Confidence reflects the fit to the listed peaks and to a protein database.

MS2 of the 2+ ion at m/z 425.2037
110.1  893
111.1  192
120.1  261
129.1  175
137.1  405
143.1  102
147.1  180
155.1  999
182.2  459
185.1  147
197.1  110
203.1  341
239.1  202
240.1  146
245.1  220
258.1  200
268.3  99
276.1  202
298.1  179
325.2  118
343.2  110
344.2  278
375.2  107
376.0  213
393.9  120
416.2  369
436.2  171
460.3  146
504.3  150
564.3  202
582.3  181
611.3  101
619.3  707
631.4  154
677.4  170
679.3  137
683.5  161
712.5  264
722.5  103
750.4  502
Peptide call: VMDEVEK (confidence 90%)
PTMs: none
Formula: C35H60N8O14S
Bond coverage: 6 of 6
Neutral mass: 848.393 Da
Residues whose order the peaks leave open: none
Fragment matches: y1 = 147.1, y2 = 276.1, y3 = 375.2, y4 = 504.3, y5 = 619.3, y6 = 750.4, y1-H2O = 129.1, y2-H2O = 258.1, a2 = 203.1, prec-H2O^2+ = 416.2

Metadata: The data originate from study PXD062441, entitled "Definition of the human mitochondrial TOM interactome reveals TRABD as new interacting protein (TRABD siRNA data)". The biological material was derived from Homo sapiens. Recorded for this sample: strain: HEK293 Flp-In T-REx; material: whole cell lysate; medium: SILAC DMEM high glucose with 10% dialyzed FBS; time: 72 h after siRNA transfection; silac mix: TRABD siRNA versus non-targeting siRNA. Digest: trypsin. Instrument and fragmentation method: Orbitrap Ascend, HCD. Fragments were measured at unit resolution, so match them within 0.5 m/z.